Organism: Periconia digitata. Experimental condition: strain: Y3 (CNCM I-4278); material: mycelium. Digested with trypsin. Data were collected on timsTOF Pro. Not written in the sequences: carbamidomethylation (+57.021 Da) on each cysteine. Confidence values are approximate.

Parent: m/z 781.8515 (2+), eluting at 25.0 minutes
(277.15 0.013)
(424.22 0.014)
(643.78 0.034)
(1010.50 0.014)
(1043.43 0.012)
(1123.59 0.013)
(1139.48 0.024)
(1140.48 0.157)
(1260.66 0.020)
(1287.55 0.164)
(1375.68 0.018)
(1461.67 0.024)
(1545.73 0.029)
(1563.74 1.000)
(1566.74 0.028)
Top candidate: IYFPAQDDEYSSK
Confidence: tentative, 60%
Alternatives: anything else - tentative, 40%
Interpreted peaks: 1139.48 [y10+] | 643.78 [y11++] | 277.15 [b2+] | 424.22 [b3+]